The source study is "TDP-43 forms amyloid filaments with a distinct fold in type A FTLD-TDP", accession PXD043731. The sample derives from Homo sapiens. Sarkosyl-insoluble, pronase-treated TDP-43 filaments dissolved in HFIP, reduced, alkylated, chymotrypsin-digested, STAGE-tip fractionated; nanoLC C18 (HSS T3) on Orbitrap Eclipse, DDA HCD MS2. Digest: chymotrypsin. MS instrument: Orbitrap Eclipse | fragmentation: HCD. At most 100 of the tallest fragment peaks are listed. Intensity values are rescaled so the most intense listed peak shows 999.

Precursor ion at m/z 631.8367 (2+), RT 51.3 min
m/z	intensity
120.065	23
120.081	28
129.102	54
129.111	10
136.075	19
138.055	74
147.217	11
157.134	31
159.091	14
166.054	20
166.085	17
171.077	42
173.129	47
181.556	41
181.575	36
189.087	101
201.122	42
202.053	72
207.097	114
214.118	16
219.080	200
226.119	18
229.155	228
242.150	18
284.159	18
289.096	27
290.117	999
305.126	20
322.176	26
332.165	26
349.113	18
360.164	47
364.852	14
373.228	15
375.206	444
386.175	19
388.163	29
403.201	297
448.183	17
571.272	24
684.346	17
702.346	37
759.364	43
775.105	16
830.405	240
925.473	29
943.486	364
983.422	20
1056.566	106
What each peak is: 120.065 [y1+], 207.097 [y2+], 373.228 [b3+], 702.346 [b6+], 759.364 [b7+], 830.405 [b8+], 943.486 [b9+], 1056.566 [b10+], 189.087 [y2-H2O+], 684.346 [b6-H2O+], 925.473 [b9-H2O+], 242.150 [int GAI]
Candidate: KMIEEAGAIIST
Conf.: 99%
Precursor error: +0.0 ppm
Explained intensity: 26%
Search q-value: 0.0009
Protein: Cytosolic acyl coenzyme A thioester hydrolase (ACOT7, O00154)
Location: 78-89
Taxon: Homo sapiens
Observed mass: 1261.659 Da
Termini: one end was not made by the enzyme